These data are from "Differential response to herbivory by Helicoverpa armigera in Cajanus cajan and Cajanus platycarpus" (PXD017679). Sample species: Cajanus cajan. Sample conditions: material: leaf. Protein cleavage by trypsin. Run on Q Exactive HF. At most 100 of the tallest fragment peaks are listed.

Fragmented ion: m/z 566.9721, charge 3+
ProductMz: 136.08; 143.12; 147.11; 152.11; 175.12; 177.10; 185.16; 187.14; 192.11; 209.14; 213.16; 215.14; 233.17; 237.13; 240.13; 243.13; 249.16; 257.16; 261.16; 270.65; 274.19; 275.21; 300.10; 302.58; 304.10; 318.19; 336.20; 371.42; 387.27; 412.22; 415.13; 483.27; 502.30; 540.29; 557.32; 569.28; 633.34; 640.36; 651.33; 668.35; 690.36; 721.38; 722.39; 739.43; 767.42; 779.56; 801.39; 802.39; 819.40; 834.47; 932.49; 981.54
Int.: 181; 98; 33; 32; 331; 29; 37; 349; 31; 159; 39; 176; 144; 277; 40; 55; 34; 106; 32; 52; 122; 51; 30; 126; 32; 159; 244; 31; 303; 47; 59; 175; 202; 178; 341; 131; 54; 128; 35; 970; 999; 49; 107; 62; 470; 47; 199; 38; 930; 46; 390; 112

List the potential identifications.
1) HVVFGQVLEGMDIVR, probability 99%

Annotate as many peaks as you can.
175.12 y1, 185.16 internal VL-CO, 209.14 a2, 213.16 internal VL, 215.14 internal LE-CO, 237.13 b2, 243.13 internal LE, 257.16 y2-NH3, 270.65 b5++, 274.19 y2, 304.10 internal GMD, 318.19 b3-H2O, 336.20 b3, 387.27 y3, 483.27 b4, 502.30 y4, 540.29 b5, 633.34 y5, 640.36 a6, 668.35 b6, 690.36 y6, 739.43 a7, 767.42 b7, 801.39 y7-H2O, 819.40 y7, 932.49 y8

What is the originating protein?
Peptidyl-prolyl cis-trans isomerase (KK1_008268, A0A151U8E3), residues 66 to 80.

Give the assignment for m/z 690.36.
The peak at m/z 690.36 comes from y6, that is, the last 6 residues (GMDIVR), charge 1+.